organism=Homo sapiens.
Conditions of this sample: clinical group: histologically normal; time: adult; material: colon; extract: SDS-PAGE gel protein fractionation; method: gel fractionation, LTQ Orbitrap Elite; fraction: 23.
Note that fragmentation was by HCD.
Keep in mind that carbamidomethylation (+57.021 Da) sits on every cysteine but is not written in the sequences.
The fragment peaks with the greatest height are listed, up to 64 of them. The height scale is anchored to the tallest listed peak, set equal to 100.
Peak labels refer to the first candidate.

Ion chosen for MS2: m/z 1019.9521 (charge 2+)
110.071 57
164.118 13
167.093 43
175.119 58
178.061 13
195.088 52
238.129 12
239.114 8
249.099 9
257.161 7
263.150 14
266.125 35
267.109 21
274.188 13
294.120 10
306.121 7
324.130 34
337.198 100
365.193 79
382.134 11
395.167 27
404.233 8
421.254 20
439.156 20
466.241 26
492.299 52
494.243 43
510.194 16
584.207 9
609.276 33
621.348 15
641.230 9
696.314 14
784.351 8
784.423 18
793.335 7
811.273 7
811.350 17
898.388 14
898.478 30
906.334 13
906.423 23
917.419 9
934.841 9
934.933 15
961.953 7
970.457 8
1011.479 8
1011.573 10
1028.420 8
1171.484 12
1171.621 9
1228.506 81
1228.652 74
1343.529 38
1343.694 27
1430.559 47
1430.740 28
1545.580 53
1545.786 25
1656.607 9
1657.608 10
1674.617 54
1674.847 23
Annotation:
  175.12 y1 +R
  274.19 y2 +V
  421.25 y3 +F
  492.30 y4 +A
  365.19 b4
  494.24 b5 +E
  257.16 y2-17
  404.23 y3-17
  337.20 a4
  466.24 a5
  266.13 internal AGH
  306.12 internal GHE-18
  324.13 internal GHE
  382.13 internal HED
  395.17 internal AGHE
  439.16 internal GHED
  110.07 imm H
Likeliest peptide: VAGHEDSN[+0.9840]GCINYEAFVR (likely, 70%) or VAGHEDSNGCIN[+0.9840]YEAFVR (long shot, 15%)
Localization is not certain.
Protein: Myosin light polypeptide 6 (MYL6, P60660); Taxon: Homo sapiens